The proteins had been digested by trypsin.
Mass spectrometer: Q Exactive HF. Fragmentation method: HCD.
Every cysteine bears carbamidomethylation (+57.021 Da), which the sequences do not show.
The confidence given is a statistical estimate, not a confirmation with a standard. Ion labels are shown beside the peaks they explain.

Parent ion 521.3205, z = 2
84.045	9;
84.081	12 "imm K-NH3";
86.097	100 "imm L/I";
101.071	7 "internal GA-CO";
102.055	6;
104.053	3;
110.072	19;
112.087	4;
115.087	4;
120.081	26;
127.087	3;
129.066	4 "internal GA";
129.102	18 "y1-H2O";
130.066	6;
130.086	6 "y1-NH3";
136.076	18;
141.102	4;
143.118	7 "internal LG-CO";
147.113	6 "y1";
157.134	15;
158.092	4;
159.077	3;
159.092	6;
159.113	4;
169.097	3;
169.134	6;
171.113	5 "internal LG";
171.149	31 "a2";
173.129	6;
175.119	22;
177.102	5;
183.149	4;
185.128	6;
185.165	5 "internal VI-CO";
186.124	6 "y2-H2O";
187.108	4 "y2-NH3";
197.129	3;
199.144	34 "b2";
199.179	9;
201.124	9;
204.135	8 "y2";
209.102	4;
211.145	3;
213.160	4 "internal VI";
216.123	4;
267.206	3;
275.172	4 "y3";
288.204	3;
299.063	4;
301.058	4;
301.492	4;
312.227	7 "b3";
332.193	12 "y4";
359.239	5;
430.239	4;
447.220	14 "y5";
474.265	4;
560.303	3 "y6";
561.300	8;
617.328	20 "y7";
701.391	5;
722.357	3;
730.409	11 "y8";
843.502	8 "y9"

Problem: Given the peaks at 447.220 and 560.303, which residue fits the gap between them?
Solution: Subtraction gives 113.083, which matches the residue mass of leucine or isoleucine (L/I) (113.084).

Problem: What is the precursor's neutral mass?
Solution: 1040.626 Da, found by subtracting 1.00728 from the m/z and multiplying the difference by 2.

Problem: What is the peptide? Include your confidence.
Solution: VVILGLN(+0.98)GAGK
Assignment confidence: 0.99
Alternative assignments: -

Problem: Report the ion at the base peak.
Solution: m/z 86.097 represents imm L/I, namely the immonium ion of leucine or isoleucine.

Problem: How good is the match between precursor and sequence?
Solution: The mass error is +3.3 ppm, as the calculated m/z is 521.3188.

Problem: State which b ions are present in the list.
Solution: b2 and b3.